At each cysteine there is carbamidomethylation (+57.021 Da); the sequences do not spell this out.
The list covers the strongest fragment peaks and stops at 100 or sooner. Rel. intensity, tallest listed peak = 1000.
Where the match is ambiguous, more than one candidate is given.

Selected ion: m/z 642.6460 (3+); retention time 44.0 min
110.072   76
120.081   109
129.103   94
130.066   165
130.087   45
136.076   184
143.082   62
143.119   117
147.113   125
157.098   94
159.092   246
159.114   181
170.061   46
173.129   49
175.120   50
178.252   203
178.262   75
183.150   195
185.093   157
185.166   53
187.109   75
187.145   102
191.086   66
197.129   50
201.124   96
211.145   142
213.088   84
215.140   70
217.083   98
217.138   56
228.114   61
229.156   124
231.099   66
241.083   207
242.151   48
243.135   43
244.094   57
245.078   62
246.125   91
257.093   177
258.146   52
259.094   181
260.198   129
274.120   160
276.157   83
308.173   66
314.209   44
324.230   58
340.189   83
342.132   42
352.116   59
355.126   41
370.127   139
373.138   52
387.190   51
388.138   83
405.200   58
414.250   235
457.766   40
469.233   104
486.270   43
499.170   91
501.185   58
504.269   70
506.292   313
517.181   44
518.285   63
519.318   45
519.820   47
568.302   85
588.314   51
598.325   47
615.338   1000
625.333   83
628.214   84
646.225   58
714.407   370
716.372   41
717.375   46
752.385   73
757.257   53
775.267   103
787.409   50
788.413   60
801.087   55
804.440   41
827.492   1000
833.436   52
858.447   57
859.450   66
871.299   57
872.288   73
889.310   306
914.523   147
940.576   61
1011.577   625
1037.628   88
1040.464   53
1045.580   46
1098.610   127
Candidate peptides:
1. EEEEEENPLLVPLEEK, 99%
PTMs: none; Precursor mass error: +0.4 ppm; Matched intensity: 51%; Source protein: pre-rRNA 2'-O-ribose RNA methyltransferase FTSJ3 (FTSJ3, Q8IY81); Position in protein: 503-518; Protein's organism: Homo sapiens; Observed mass: 1924.916 Da; Stretches of unproven order: none
Interpreted peaks: 147.113 [y1], 276.157 [y2], 405.200 [y3], 518.285 [y4], 615.338 [y5], 308.173 [y5++], 714.407 [y6], 827.492 [y7], 414.250 [y7++], 940.576 [y8], 1037.628 [y9], 519.318 [y9++], 259.094 [b2], 388.138 [b3], 517.181 [b4], 646.225 [b5], 775.267 [b6], 889.310 [b7], 129.103 [y1-H2O], 130.087 [y1-NH3], 258.146 [y2-H2O], 387.190 [y3-H2O], 241.083 [b2-H2O], 370.127 [b3-H2O], 499.170 [b4-H2O], 628.214 [b5-H2O], 757.257 [b6-H2O], 871.299 [b7-H2O], 872.288 [b7-NH3], 231.099 [a2], 183.150 [int. PL-CO], 197.129 [int. VP], 211.145 [int. PL], 215.140 [int. LE-CO], 243.135 [int. LE], 244.094 [int. EN], 324.230 [int. PLL], 340.189 [int. PLE], 355.126 [int. EEN-H2O], 373.138 [int. EEN], 469.233 [int. PLEE], 519.820 [y9++ 13C]

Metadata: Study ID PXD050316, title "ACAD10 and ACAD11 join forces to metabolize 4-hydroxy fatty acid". The sample was sourced from Homo sapiens. The study examines how ACAD10 and ACAD11 metabolize 4-hydroxy fatty acids and how ACAD10 is internally cleaved during maturation. This dataset contains proteomic analysis of HA-tagged ACAD10 pulled down from HepG2 cells, used to map the internal cleavage site of ACAD10 by searching with trypsin or GluC (semi-specific) digestion settings. Sample details: material: cell lysate affinity pull-down; extract: anti-HA pull-down. Proteins were cut into peptides with trypsin. Fragmentation by HCD; spectra measured on Orbitrap Fusion Lumos.